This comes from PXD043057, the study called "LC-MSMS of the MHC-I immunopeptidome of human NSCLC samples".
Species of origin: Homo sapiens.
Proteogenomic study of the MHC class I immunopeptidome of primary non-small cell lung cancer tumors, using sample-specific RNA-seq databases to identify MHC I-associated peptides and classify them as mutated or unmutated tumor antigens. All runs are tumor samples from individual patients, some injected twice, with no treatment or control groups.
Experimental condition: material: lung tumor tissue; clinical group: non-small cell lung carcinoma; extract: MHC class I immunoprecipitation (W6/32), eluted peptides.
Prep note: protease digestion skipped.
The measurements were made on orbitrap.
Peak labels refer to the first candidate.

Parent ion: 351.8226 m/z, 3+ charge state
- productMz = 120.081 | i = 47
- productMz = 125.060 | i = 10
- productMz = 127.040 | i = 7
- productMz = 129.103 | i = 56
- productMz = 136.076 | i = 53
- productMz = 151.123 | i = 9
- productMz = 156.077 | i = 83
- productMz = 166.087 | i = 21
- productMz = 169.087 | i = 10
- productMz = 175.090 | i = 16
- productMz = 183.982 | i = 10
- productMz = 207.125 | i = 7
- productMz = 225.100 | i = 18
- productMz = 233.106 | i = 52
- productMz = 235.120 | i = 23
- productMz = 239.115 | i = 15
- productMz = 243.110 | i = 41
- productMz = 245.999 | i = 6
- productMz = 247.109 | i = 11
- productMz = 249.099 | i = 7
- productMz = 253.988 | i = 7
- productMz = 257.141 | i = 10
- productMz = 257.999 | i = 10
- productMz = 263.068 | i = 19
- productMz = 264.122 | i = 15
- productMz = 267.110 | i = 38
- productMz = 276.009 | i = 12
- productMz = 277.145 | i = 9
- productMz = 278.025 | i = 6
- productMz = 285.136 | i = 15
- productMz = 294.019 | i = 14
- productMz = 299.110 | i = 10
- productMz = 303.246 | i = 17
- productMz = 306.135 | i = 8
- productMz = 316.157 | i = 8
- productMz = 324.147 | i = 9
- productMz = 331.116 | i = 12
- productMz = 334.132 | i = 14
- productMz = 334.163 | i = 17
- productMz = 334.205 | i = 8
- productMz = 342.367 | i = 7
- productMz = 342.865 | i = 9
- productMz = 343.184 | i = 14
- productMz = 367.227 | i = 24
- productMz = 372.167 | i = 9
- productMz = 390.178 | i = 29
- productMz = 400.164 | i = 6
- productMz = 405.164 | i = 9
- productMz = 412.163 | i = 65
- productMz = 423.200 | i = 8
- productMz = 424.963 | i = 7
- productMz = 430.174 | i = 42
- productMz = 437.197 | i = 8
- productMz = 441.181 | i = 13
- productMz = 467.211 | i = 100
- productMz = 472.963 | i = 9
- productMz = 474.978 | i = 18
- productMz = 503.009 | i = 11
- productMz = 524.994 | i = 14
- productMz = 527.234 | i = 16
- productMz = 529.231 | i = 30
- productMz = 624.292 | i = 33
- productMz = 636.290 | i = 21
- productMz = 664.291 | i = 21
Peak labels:
- 156.077: y1+ +H
- 243.110: y2+ +S
- 390.178: y3+ +F
- 264.122: y4++ +H
- 624.292: y5+ +P
- 306.135: y7+++ +EY
- 267.110: b2+ +HE
- 430.174: b3+ +Y
- 664.291: b5+ +PH
- 225.100: y2-H2O+
- 372.167: y3-H2O+
- 249.099: b2-H2O+
- 412.163: b3-H2O+
- 239.115: a2+
- 636.290: a5+
- 527.234: p++
- 207.125: internal PH-CO
- 235.120: internal PH
- 257.141: internal HF-CO
- 285.136: internal HF
- 120.081: immonium F
- 136.076: immonium Y
Leading candidate: HEYPHFSH (confidence 0.99)
Chemical formula: C49H60N14O13
Monoisotopic mass: 1052.4464 Da
Precursor error: -0.4 ppm
Explained intensity: 48%
Backbone bonds with an ion: 7 of 7
Taxon: Homo sapiens
Precursor neutral mass: 1052.446 Da
Residues whose order the peaks leave open: none